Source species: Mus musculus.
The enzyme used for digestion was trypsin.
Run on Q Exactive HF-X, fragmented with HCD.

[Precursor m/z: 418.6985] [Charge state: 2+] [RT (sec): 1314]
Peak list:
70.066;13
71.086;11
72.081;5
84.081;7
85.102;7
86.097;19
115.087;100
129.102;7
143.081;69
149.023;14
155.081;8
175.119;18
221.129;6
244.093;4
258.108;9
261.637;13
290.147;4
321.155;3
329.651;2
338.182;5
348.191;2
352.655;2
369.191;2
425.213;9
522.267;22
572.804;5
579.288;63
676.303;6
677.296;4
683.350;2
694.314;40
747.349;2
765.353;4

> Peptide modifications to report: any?
No.

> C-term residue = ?
R = arginine.

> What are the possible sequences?
AADGPSYR, 99%

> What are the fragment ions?
70.066 is Imm-P; 115.087 is a2; 143.081 is b2; 155.081 is int. GP; 175.119 is y1; 244.093 is int. ADG; 258.108 is b3; 261.637 is y4++; 290.147 is y5++; 321.155 is y2-NH3; 338.182 is y2; 425.213 is y3; 522.267 is y4; 579.288 is y5; 676.303 is y6-H2O; 694.314 is y6; 747.349 is y7-H2O; 765.353 is y7

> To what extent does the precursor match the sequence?
The error is 0.0 ppm relative to the theoretical m/z of 418.6985.

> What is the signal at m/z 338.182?
The ion observed at m/z 338.182 is y2. It represents the last 2 residues (YR), charge 1+.

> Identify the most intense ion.
m/z 115.087 is identified as a2, representing the first 2 residues (AA), charge 1+, minus CO.